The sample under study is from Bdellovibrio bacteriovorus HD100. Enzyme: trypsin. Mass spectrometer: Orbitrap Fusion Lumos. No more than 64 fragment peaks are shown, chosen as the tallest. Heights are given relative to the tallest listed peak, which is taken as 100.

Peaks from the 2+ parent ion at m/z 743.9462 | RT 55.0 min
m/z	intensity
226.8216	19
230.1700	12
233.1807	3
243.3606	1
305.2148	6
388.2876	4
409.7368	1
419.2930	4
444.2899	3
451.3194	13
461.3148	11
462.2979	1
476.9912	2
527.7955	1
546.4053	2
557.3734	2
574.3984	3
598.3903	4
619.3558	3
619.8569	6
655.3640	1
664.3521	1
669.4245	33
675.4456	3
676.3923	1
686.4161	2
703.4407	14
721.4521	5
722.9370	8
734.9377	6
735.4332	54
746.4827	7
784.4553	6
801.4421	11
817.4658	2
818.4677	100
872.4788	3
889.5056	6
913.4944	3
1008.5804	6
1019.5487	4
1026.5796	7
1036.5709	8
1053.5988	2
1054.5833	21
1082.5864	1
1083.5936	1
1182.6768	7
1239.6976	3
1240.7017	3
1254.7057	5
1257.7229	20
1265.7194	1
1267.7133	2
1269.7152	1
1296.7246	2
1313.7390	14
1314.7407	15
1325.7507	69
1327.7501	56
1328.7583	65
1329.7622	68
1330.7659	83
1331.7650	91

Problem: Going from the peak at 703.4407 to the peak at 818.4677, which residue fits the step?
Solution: A difference of 115.0270 is observed; it matches aspartate (D), residue mass 115.0269.

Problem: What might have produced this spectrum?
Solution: [TMTpro]-RIEDAFK[TMTpro] (0.99)

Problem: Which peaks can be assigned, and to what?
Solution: 818.4677 b4, 735.4332 parent-NH3++, 669.4245 y3, 703.4407 b3, 451.3194 y1, 461.3148 b1, 801.4421 b4-NH3, 1036.5709 b6, 1026.5796 y6, 1008.5804 a6, 889.5056 b5, 784.4553 y4, 305.2148 intact tag, 734.9377 parent-H2O++, 598.3903 y2, 1019.5487 b6-NH3, 574.3984 b2, 872.4788 b5-NH3, 675.4456 a3, 913.4944 y5, 546.4053 a2, 686.4161 b3-NH3, 557.3734 b2-NH3, 409.7368 b4++

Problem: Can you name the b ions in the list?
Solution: b1, b2, b3, b4, b5 and b6.

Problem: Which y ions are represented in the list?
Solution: y1, y2, y3, y4, y5 and y6.

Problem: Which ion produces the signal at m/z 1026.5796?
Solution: At m/z 1026.5796: y6, corresponding to the last 6 residues (IEDAFK), charge 1+.

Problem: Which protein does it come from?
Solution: Trigger factor (tig, Q6MH01), residues 282 to 288.